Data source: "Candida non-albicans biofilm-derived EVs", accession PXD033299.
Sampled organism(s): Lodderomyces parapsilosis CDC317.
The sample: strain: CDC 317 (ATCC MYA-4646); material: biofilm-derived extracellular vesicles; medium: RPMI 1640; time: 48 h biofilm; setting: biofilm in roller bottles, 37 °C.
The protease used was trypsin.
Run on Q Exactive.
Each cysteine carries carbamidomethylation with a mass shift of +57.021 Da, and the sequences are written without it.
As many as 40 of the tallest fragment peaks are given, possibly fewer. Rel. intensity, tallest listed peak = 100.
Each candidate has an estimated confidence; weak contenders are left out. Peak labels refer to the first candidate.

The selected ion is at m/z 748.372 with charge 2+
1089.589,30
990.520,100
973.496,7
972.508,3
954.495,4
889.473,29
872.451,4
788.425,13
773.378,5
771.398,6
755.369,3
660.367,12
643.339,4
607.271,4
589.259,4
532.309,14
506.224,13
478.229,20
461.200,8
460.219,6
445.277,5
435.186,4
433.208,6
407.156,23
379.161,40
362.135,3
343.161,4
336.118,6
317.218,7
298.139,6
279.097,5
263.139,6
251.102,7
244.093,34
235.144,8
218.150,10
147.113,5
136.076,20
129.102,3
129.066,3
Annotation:
* 147.113 = y1 +K
* 218.150 = y2 +A
* 317.218 = y3 +V
* 445.277 = y4 +Q
* 532.309 = y5 +S
* 660.367 = y6 +Q
* 788.425 = y7 +Q
* 889.473 = y8 +T
* 990.520 = y9 +T
* 1089.589 = y10 +V
* 129.066 = b2 +AG
* 244.093 = b3 +D
* 407.156 = b4 +Y
* 506.224 = b5 +V
* 607.271 = b6 +T
* 129.102 = y1-18
* 643.339 = y6-17
* 771.398 = y7-17
* 872.451 = y8-17
* 972.508 = y9-18
* 973.496 = y9-17
* 589.259 = b6-18
* 379.161 = a4
* 478.229 = a5
* 235.144 = internal-YV-28
* 251.102 = internal-DY-28
* 263.139 = internal-YV
* 279.097 = internal-DY
* 336.118 = internal-GDY
* 435.186 = internal-GDYV
* 136.076 = Imm-Y
ID: AGDYVTTQQSQVAK (99%)
Chemical formula: C63H102N18O24; Calculated monoisotopic mass: 1494.7314 Da; Bonds covered: 12 of 13; From protein: Uncharacterized protein (CPAR2_502160, G8BHR6); Measured neutral mass: 1494.729 Da